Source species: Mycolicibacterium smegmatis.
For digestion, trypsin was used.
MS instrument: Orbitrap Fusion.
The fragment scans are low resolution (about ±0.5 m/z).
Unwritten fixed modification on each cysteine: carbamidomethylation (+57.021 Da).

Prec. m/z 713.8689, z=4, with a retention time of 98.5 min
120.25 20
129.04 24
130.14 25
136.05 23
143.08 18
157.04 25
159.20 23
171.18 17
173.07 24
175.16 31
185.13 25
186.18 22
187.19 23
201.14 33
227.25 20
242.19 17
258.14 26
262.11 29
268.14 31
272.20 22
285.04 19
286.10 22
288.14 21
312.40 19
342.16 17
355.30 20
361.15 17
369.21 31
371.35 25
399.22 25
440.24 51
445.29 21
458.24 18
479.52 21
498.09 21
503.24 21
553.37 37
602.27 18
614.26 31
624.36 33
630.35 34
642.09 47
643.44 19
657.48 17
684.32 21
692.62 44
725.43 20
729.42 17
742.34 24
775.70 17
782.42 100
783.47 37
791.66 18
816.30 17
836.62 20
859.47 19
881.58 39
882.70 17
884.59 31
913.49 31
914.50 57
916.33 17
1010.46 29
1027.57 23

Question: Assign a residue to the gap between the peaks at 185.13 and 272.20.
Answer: Spacing 87.07 -> serine (S), residue mass 87.03.

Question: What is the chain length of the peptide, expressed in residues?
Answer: It contains 30 residues.

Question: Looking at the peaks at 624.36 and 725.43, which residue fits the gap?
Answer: The two peaks differ by 101.07; this matches threonine (T), residue mass 101.05.

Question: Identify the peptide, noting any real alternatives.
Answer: LASEAGLPDGVFNVVTGSGAEVGTALAGHR 99%

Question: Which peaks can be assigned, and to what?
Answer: 175.16 -> y1; 185.13 -> b2; 272.20 -> b3; 369.21 -> y3; 440.24 -> y4; 553.37 -> y5; 624.36 -> y6; 642.09 -> y14(2+) or y20-H2O(3+); 692.62 -> y15(2+); 725.43 -> y7; 742.34 -> y16(2+); 775.70 -> y24(3+); 782.42 -> y8; 783.47 -> y8 13C; 791.66 -> y17(2+); 881.58 -> y9; 882.70 -> y9 13C; 1010.46 -> y10 or b11

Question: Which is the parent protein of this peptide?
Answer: Betaine-aldehyde dehydrogenase (MSMEI_1625, I7FYK1), residues 192 to 221; number of other genes with the same peptide: 1.

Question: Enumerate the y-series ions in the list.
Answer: y1, y3, y4, y5, y6, y7, y8, y9, y15, y16, y17 and y24.